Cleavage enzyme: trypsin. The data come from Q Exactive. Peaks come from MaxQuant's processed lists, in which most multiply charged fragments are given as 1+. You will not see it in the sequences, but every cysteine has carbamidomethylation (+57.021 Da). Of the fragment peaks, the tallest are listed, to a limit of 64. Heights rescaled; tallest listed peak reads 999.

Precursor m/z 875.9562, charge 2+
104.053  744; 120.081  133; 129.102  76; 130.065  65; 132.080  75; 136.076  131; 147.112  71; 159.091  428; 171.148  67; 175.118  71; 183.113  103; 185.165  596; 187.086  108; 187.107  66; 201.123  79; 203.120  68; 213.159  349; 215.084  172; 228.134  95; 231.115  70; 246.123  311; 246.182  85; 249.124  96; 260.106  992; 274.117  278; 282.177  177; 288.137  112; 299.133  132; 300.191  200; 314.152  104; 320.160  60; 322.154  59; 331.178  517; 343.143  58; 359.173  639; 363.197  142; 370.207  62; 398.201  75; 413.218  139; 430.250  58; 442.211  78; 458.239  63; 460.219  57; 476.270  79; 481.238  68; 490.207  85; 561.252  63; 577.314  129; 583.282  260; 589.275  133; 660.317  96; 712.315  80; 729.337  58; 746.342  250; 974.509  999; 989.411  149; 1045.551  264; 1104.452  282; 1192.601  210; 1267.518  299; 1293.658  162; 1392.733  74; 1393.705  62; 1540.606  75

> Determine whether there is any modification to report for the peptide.
No, none.

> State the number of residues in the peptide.
Residues: 17.

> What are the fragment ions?
147.112: y1 +K | 246.182: y2 +V | 476.270: y4 +TE | 577.314: y5 +T | 974.509: y9 | 1045.551: y10 +A | 1192.601: y11 +F | 1293.658: y12 +T | 1392.733: y13 +V | 260.106: b3 +AGM | 359.173: b4 +V | 458.239: b5 +V | 129.102: y1-H2O | 331.178: a4 | 288.137: internal GMV | 299.133: internal PSN | 300.191: internal VVT | 320.160: internal TFA | 398.201: internal PSNV | 104.053: immonium M | 120.081: immonium F

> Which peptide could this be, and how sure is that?
1. AGMVVTFAPSNVTTEVK [high, 99%]